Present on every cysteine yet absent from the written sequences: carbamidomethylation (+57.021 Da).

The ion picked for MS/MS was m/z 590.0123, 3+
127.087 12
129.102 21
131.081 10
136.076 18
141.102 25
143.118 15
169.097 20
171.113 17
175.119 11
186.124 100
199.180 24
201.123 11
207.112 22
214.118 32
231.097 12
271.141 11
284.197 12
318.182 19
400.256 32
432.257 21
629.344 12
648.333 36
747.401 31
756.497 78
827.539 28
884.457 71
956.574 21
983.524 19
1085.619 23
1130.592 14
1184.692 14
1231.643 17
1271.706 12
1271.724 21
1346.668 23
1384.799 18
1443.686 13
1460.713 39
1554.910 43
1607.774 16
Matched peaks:
  756.497 y(7)
  827.539 y(8) +A
  956.574 y(9) +E
  1085.619 y(10) +E
  1184.692 y(11) +V
  1271.724 y(12) +S
  1384.799 y(13) +L
  1554.910 y(15) +GL
  214.118 b(2) +NV
  271.141 b(3) +G
  129.102 y(1)-H2O
  186.124 a(2)
  284.197 internal GLL
Candidate: NVGLLSVEEAPGLTLKK
Match confidence: 0.99
Chemical formula: C79H138N20O25; Matched intensity: 42%; Protein's organism: Nematostella vectensis; Order not shown by the fragments: N1-V2, P11-K17

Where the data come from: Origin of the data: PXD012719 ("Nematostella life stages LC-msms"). This sample is of Nematostella vectensis origin. Digest: trypsin. The peptides were measured on Q Exactive. Processing: isotope clusters collapsed and converted to charge 1; other peaks left as measured.